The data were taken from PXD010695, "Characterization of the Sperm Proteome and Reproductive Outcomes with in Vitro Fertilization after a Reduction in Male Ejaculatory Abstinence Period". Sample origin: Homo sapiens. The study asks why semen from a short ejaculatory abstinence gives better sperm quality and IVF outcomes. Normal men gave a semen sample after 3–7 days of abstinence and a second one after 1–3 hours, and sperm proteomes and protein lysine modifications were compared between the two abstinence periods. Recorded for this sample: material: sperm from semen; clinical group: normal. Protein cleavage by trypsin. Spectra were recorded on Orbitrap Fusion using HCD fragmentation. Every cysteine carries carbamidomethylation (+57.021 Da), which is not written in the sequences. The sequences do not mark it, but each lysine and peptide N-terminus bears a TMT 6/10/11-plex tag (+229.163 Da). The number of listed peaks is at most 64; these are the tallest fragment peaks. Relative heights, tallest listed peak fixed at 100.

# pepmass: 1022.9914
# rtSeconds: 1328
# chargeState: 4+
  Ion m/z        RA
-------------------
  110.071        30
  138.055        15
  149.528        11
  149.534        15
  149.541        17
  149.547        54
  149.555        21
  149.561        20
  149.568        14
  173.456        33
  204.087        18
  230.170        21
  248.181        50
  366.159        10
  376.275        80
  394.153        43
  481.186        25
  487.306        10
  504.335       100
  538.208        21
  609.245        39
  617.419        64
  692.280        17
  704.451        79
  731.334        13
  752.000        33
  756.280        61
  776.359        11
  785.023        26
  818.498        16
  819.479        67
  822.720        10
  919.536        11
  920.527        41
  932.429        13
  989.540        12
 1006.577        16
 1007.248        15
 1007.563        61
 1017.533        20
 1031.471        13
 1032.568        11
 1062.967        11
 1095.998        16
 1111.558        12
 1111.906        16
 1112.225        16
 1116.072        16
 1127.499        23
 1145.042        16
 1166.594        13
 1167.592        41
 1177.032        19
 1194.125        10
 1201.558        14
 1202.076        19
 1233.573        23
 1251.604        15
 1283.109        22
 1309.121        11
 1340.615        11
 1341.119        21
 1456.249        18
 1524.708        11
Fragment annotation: 376.275 y1 +K, 504.335 y2 +Q, 617.419 y3 +L, 704.451 y4 +S, 819.479 y5 +N(deam), 920.527 y6 +T, 1007.563 y7 +S, 1167.592 y8 +C, 487.306 y2-NH3, 989.540 y7-H2O, 110.071 imm(H), 230.170 tag ion
Candidate: CIHSGAMPQNYQDSLGHEVIVNNQCSTN(deam)SLQK (confidence 0.55); CIHSGAMPQNYQDSLGHEVIVN(deam)NQCSTNSLQK (confidence 0.10); CIHSGAMPQN(deam)YQDSLGHEVIVNNQCSTNSLQK (confidence 0.05)